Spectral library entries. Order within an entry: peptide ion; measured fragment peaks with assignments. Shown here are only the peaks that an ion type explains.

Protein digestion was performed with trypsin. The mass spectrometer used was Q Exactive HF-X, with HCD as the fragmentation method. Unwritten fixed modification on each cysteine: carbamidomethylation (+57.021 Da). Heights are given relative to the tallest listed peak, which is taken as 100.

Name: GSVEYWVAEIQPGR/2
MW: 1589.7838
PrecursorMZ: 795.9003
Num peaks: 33
136.076 42 immonium Y
143.118 8 VA-CO internal
159.092 21 immonium W
169.098 7 SV-H2O internal
171.112 8 VA internal
175.119 30 y1
187.108 8 SV internal
201.088 9 AE internal
201.123 17 VE-CO internal
226.119 43 b3-H2O
229.118 21 VE internal
244.130 18 b3
265.117 8 EY-CO internal
293.113 7 EY internal
312.166 12 y3-NH3
329.193 73 y3
350.149 13 YW internal
355.162 9 b4-H2O
373.171 22 b4
440.227 7 y4-NH3
457.251 38 y4
479.193 8 EYW internal
508.240 9 a5
518.221 11 b5-H2O
536.230 8 b5
570.336 34 y5
699.379 34 y6
704.298 10 b6-H2O
770.415 100 y7
869.486 79 y8
1055.563 72 y9
1218.626 29 y10
1347.667 9 y11
P(correct): 0.99

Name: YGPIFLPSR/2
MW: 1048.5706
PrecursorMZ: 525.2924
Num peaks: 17
86.097 48 immonium L/I
120.081 39 immonium F
136.076 56 immonium Y
175.119 19 y1
193.098 6 a2
221.092 10 b2
268.166 7 GPI internal
318.145 8 b3
342.177 9 y3-NH3
358.213 9 y6-NH3²⁺
359.205 39 y3
415.251 23 y7²⁺
472.289 34 y4
619.358 100 y5
732.441 19 y6
829.498 10 y7
886.513 10 y8
P(correct): 0.99

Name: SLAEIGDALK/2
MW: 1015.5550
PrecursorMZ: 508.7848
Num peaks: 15
84.045 9 immonium E-H2O
84.082 19 immonium K-NH3
86.097 84 immonium L/I
102.056 14 immonium E
129.103 25 y1-H2O
130.087 9 y1-NH3
147.113 14 y1
173.129 100 a2
201.124 42 b2
272.161 8 b3
331.234 6 y3
503.283 13 y5
616.366 14 y6
745.414 6 y7
816.448 22 y8
P(correct): 0.99

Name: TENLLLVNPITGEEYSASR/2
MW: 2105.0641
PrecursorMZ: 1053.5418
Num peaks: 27
175.119 18 y1
200.139 11 NL-CO internal
213.087 12 b2-H2O
227.176 9 LL internal
228.134 15 NL internal
231.097 15 b2
245.127 10 y2-NH3
262.152 13 y2
341.219 22 NLL internal
345.141 48 b3
430.231 17 a4
440.211 13 b4-H2O
454.302 12 NLLL internal
458.224 56 b4
543.316 11 a5
553.297 22 b5-H2O
554.286 22 b5-NH3
571.309 44 b5
666.387 25 b6-H2O
667.370 25 b6-NH3
684.395 40 b6
712.327 11 y6
898.386 24 y8
999.437 29 y9
1422.684 100 y13
1535.773 79 y14
1648.857 23 y15
P(correct): 0.99

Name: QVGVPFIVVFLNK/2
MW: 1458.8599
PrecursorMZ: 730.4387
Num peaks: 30
101.071 14 a1
120.081 100 immonium F
129.102 41 y1-H2O
147.113 13 y1
200.139 52 a2
210.123 8 b2-H2O
211.108 10 b2-NH3
217.134 15 PF-CO internal
228.134 35 b2
245.128 19 PF internal
261.157 22 y2
267.145 18 b3-H2O
285.156 43 b3
356.230 12 y3-H2O
358.213 18 PFI internal
366.214 31 b4-H2O
367.201 7 b4-NH3
374.239 7 y3
384.224 14 b4
457.281 19 VPFI internal
521.309 22 y4
538.827 10 y9²⁺
556.350 16 PFIVV internal
620.380 14 y5
703.416 16 PFIVVF internal
719.446 9 y6
721.436 12 p-H2O²⁺
832.530 11 y7
1076.649 73 y9
1232.745 14 y11
P(correct): 0.99